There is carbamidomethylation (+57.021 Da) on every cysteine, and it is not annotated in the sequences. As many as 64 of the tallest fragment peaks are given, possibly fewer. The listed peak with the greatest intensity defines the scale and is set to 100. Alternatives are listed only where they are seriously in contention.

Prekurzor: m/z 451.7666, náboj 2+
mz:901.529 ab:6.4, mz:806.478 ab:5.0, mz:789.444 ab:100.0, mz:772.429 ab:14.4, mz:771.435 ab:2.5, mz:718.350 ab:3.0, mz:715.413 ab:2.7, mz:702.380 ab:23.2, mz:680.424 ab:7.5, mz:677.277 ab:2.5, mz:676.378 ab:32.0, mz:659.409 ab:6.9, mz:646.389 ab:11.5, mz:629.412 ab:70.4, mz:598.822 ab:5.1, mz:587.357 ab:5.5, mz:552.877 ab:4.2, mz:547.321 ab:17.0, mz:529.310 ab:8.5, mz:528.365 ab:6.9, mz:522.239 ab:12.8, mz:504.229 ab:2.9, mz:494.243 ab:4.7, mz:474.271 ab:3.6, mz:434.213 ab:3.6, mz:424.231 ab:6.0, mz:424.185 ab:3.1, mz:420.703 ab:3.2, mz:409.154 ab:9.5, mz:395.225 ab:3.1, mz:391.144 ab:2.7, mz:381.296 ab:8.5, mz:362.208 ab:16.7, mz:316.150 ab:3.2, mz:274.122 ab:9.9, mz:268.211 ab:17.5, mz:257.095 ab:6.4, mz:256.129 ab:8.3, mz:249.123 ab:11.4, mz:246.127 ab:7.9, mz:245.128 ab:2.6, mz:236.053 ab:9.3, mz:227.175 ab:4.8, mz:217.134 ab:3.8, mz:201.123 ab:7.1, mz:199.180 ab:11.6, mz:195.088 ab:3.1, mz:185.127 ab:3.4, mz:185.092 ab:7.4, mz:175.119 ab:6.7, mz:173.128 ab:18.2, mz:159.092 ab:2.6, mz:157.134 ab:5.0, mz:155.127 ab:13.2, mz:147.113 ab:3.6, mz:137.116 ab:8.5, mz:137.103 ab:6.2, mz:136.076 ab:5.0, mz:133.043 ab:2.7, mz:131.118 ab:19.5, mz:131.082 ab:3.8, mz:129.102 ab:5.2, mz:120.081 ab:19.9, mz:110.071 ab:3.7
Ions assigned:
m/z 120.081: F immonium
m/z 133.043: C(cam) immonium
m/z 137.116: y1-H2O
m/z 155.127: y1
m/z 199.180: IL-CO internal
m/z 227.175: IL internal
m/z 246.127: a2
m/z 249.123: TF internal
m/z 268.211: y2
m/z 274.122: b2
m/z 362.208: TFI internal
m/z 381.296: y3
m/z 391.144: CTF-H2O internal
m/z 395.225: y6++
m/z 409.154: CTF internal
m/z 494.243: a4
m/z 504.229: b4-H2O
m/z 522.239: b4
m/z 528.365: y4
m/z 629.412: y5
m/z 771.435: y6-H2O
m/z 789.444: y6
Peptide candidates: {"LCTFILK(+8.01)": 0.99}
PTMs: a heavy SILAC label on K7; Elemental formula: C36[13C]6H71N7[15N]2O10S; Precursor error: -0.0 ppm; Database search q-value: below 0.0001; Species: Homo sapiens; Measured neutral mass: 901.519 Da; Order taken from the database: none

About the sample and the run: Sample species: Homo sapiens. The study identifies proteins that interact with PD-1 in Jurkat T cells expressing Twin-Strep-tagged PD-1 after contact with SILAC heavy-labelled Raji B cells, expressing or lacking PD-L1, that present the superantigen SEE. Cells were analysed before stimulation and after 2 min of stimulation, in three independent replicates. Recorded for this sample: strain: Jurkat T cells with heavy-labelled Raji B cells; material: PD-1-OST affinity-purified complexes from cell lysate; extract: Strep-Tactin affinity purification. The proteins underwent trypsin digestion. MS instrument: Orbitrap Fusion Lumos. Fragments with a clear isotope pattern were recalculated as singly charged ions.